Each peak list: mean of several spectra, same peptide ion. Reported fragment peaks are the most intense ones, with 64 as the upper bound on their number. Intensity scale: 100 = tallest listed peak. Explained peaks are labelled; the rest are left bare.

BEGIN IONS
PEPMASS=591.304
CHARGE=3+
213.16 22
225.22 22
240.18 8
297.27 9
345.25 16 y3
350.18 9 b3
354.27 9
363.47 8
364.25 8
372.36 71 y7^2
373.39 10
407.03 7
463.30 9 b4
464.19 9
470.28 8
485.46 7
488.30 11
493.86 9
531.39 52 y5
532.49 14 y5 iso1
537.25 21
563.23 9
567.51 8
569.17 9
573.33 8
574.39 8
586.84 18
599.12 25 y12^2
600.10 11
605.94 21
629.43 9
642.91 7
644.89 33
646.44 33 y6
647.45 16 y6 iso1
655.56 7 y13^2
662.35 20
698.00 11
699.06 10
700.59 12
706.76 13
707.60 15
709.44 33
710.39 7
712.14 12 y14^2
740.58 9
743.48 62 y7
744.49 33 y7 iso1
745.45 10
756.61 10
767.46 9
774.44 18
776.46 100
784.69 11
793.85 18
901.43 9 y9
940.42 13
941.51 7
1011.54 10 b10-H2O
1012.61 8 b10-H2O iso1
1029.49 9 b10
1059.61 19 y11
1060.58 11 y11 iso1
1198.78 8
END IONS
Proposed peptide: GEYLIHGTSAPDSVGLR (99%)
Modified residues: none | Calculated monoisotopic mass: 1770.8901 Da | Matched intensity: 40% | Cleavages seen: 9 of 16 | From protein: Probable L,D-transpeptidase YnhG (ynhG, P76193) | Position in protein: 188-204

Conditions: Sample organism: Escherichia coli. Fragmentation was carried out by HCD. MS2 resolution: low (0.5 m/z tolerance).